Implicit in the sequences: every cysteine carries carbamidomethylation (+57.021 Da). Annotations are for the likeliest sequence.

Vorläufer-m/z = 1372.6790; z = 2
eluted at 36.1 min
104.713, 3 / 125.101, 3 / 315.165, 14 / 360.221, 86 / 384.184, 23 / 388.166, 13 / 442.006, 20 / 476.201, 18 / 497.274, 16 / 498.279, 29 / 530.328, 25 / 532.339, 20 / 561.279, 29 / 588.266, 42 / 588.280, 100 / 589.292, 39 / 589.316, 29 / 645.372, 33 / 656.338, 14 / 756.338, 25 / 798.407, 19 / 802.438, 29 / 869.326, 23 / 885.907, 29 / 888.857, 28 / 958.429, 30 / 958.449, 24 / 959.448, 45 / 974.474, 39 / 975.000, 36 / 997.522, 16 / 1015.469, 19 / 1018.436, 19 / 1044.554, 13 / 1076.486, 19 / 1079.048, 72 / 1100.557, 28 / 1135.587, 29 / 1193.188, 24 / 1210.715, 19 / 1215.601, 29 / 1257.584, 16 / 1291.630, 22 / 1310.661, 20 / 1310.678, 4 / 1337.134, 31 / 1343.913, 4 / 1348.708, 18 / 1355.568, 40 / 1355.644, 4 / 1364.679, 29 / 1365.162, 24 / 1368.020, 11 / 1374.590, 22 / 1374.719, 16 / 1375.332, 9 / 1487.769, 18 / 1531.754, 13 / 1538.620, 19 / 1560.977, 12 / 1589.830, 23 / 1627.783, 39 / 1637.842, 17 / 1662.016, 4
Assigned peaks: y3+ 360.221; y5+ 530.328; y8+ 802.438; y10+ 1044.554; y14+ 1487.769; y20++ 1079.048; y21++ 1135.587; y22++ 1215.601; b3+ 315.165; b5+ 588.280; b7+ 798.407; b8+ 958.449; b11+ 1257.584; internal NLC 388.166
Match: SNLCLPICPTTLDNTEITGNAVNVK (90%)
Mods: only the fixed ones
Monoisotopic mass: 2743.3521 Da
Share of listed intensity explained: 31%
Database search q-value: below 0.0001
Observed mass: 2743.343 Da
Order not shown by the fragments: S1-L3, P6-I7, P9-T11, L12-T15, E16-I17, T18-N20, A21-V22, N23-K25

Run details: Source organism: Mus musculus. The sample: material: spleen macrophages; health: beta-thalassemia; genotype: Hbbth3/+ (heterozygous beta1/beta2 globin deletion). The sample was digested using trypsin. Instrument of acquisition: timsTOF Pro 2.